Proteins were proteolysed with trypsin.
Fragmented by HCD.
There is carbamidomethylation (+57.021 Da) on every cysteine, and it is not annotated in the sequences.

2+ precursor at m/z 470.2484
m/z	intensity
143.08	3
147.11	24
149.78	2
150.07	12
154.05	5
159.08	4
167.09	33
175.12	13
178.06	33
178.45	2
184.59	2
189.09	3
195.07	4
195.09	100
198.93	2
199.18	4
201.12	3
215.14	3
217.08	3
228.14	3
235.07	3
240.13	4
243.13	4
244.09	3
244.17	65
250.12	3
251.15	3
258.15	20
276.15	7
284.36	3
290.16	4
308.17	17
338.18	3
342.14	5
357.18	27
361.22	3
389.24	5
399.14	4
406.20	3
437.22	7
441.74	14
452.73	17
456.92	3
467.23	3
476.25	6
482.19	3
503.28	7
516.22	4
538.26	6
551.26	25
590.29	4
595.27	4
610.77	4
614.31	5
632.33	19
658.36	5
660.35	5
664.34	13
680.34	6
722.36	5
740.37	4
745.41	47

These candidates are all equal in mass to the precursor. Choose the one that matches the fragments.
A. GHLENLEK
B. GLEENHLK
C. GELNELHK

The answer is GHLENLEK, option A. Tally of matched b and y ions: 12 for A, 2 for B and 2 for C.

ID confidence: secure
Identified fragments: 195.09 b2+, 745.41 y6+, 167.09 a2+, 357.18 internal-LEN, 551.26 b5+, 147.11 y1+, 258.15 y2-H2O+, 632.33 y5+, 308.17 b3+, 441.74 y7++, 664.34 b6+, 437.22 b4+, 276.15 y2+, 503.28 y4+, 614.31 y5-H2O+, 389.24 y3+, 243.13 internal-LE, 290.16 b3-H2O+, 244.09 internal-EN, 251.15 internal-HL, 228.14 internal-NL, 215.14 internal-LE-CO